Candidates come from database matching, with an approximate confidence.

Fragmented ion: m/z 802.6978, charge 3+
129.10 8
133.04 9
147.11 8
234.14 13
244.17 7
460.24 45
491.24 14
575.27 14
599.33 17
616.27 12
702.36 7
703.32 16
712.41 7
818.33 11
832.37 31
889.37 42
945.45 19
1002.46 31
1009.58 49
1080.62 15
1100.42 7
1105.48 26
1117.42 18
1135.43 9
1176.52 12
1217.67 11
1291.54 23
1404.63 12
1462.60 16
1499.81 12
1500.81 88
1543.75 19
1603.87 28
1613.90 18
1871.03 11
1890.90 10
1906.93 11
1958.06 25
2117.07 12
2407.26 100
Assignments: y1+ = 147.11; y2+ = 234.14; y4+ = 460.24; y5+ = 575.27; y6+ = 703.32; y7+ = 832.37; y8+ = 945.45; y9+ = 1105.48; y10+ = 1176.52; y11+ = 1291.54; y12+ = 1404.63; b5+ = 616.27; b7+ = 818.33; b8+ = 889.37; b9+ = 1002.46; y1-H2O+ = 129.10; C(cam) immonium = 133.04
First choice: LC(cam)DQVSDAILDAC(cam)LEQDPESK, probability 0.99
Modified residues: carbamidomethylation on C2 and carbamidomethylation on C13
Elemental formula: C98H160N26O40S2
Theoretical neutral mass: 2405.0727 Da
Matched intensity: 39%
Cleavages seen: 14 of 20
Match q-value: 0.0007
Order not shown by the fragments: L1-V5, S6-D7, P18-E19

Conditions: Sample origin: Nicotiana benthamiana. Experimental condition: material: leaf nuclear fractions and isolated Cajal bodies; extract: fluorescence-activated sorted nuclei and particles, crosslink reversed; method: label-free, Orbitrap Exploris 480, top20 HCD; pooled peak list. The sample was digested using trypsin. Charge deconvolution was applied to those fragments whose charge was readable.